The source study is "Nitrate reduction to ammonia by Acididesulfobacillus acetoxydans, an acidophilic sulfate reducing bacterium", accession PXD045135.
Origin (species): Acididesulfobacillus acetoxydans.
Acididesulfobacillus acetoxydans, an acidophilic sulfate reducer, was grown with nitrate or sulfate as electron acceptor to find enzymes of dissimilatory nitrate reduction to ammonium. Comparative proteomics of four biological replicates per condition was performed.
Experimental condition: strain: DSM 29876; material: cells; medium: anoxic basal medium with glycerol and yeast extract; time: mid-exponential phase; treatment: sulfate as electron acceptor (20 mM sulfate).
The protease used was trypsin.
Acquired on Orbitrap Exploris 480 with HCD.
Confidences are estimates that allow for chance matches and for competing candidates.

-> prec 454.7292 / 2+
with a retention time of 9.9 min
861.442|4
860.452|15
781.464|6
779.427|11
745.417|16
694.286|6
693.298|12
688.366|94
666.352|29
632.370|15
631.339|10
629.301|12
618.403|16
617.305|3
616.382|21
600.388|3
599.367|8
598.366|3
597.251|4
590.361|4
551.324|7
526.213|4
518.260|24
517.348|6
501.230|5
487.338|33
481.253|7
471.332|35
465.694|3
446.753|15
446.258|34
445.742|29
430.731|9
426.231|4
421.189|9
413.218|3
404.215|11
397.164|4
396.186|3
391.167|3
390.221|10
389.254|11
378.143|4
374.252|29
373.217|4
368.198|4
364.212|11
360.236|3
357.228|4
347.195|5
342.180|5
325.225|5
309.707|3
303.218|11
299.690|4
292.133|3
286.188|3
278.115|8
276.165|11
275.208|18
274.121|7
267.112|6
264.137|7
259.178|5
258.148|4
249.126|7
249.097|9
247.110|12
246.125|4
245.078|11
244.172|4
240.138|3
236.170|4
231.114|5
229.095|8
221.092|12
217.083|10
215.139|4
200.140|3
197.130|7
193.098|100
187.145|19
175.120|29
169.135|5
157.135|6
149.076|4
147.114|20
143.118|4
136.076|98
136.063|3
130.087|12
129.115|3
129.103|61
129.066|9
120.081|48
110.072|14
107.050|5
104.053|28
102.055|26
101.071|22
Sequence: GYGLNGAEK (confidence 0.99)
Modifications: none
Theoretical neutral mass: 907.4399 Da
Precursor mass error: +4.3 ppm
Intensity explained: 37%
Peak assignments: y1 at 147.114; y3 at 347.195; y4 at 404.215; y5 at 518.260; y6 at 631.339; y7 at 688.366; b2 at 221.092; b3 at 278.115; y1-H2O at 129.103; y1-NH3 at 130.087; y2-H2O at 258.148; y5-NH3 at 501.230; a2 at 193.098; internal-GLNG at 342.180; Imm-E at 102.055; Imm-Y at 136.076